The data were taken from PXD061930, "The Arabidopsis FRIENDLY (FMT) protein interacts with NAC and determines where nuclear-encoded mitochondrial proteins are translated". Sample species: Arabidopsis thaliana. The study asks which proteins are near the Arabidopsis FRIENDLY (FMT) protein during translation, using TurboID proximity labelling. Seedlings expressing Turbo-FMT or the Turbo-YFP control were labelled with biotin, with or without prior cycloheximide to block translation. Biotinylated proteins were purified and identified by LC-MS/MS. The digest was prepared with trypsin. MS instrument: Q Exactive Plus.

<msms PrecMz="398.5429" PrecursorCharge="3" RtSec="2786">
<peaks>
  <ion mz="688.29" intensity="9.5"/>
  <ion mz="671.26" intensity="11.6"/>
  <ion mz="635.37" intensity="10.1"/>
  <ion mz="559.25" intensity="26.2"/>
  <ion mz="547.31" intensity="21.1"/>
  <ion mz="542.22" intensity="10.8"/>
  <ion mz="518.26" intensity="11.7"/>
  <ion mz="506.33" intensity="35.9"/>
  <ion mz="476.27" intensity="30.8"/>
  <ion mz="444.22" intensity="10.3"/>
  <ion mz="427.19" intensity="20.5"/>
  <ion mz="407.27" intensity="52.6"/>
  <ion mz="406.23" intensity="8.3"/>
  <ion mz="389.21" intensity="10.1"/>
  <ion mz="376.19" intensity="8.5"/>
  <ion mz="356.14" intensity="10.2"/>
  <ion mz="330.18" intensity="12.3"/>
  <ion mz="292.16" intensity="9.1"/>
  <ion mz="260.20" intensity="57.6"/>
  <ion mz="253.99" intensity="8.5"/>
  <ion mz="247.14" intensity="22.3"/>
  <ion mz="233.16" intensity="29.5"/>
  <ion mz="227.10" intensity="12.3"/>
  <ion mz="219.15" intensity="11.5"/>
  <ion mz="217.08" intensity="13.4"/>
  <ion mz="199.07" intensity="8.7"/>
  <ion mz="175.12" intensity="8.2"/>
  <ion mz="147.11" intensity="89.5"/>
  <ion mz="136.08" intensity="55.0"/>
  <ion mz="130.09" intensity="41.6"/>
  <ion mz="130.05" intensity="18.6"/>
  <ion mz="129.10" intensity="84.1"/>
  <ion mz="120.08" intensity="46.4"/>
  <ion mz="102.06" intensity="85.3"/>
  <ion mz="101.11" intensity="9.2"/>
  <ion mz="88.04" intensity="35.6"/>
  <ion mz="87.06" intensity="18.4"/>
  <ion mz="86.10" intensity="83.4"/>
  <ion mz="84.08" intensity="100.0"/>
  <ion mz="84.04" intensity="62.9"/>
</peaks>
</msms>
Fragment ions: 147.11 is y1 +K, 260.20 is y2 +I, 407.27 is y3 +F, 506.33 is y4 +V, 635.37 is y5 +E, 330.18 is b3 +KSN, 444.22 is b4 +N, 559.25 is b5 +D, 688.29 is b6 +E, 129.10 is y1-H2O, 130.09 is y1-NH3, 427.19 is b4-NH3, 542.22 is b5-NH3, 671.26 is b6-NH3, 101.11 is a1, 219.15 is VF-CO internal, 247.14 is VF internal, 376.19 is EVF internal, 84.04 is immonium E-H2O, 84.08 is immonium K-NH3, 86.10 is immonium L/I, 87.06 is immonium N, 88.04 is immonium D, 102.06 is immonium E, 120.08 is immonium F
Putative peptide: KSNNDEVFIK
Est. probability: 99%
PTMs: none
Formula: C52H84N14O18
Bond coverage: 7 of 9
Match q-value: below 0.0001
Measured neutral mass: 1192.607 Da
Stretches of unproven order: K1-N3